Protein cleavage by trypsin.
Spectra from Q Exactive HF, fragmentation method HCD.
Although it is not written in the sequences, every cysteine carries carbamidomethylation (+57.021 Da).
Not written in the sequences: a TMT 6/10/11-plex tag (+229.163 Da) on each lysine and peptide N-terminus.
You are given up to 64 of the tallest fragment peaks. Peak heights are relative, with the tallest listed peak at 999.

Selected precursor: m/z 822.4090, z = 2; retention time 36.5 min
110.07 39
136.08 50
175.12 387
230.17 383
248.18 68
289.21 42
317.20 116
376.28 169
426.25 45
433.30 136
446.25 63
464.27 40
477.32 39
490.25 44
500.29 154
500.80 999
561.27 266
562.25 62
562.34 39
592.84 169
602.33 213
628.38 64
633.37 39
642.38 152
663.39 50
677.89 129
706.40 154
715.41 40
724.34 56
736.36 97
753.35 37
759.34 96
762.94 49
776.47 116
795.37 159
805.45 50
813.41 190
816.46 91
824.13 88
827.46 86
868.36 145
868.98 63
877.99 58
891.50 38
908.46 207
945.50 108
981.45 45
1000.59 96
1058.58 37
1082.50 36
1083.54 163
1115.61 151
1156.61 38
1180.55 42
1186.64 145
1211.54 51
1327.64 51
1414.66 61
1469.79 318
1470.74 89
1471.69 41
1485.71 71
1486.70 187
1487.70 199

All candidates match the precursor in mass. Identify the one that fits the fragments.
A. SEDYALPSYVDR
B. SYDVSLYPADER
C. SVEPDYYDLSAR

A = SEDYALPSYVDR.

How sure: almost certain
Labelled peaks: 136.08 is imm(Y), 175.12 is y1, 230.17 is intact tag, 289.21 is a1, 317.20 is b1, 446.25 is b2, 561.27 is b3, 562.25 is int(PSYVD), 724.34 is b4, 736.36 is y6, 795.37 is b5, 908.46 is b6, 1083.54 is y9